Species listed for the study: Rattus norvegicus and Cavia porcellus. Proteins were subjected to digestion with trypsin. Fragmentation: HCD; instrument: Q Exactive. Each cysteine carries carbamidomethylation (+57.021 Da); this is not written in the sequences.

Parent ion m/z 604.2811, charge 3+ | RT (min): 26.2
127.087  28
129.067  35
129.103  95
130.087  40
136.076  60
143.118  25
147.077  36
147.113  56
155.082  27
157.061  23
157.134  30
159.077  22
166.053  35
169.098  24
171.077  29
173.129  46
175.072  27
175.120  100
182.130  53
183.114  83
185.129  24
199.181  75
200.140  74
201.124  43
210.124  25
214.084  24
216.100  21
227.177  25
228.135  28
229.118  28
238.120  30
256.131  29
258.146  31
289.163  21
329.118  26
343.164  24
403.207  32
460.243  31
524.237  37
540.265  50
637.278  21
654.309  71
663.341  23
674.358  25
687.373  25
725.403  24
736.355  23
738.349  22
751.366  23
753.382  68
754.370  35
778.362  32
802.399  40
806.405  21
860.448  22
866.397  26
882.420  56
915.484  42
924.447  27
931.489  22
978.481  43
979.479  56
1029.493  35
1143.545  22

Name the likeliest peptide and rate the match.
* SSGTFSTNFEVNHNNR [firm]

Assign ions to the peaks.
a2+ (147.077), b2-H2O+ (157.061), b2+ (175.072), y1+ (175.120), b3-H2O+ (214.084), y2+ (289.163), EVN internal (343.164), y3+ (403.207), y4+ (540.265), y5-NH3+ (637.278), y5+ (654.309), y6-NH3+ (736.355), y6+ (753.382), y7+ (882.420), y8+ (1029.493)

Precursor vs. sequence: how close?
The calculated m/z comes out at 604.2750, for an error of +10.2 ppm.

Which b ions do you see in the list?
b2.

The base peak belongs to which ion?
m/z 175.120 corresponds to y1+, i.e. the last residue (R), charge 1+.

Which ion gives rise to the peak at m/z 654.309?
The ion at m/z 654.309 is y5+, corresponding to the last 5 residues (NHNNR), charge 1+.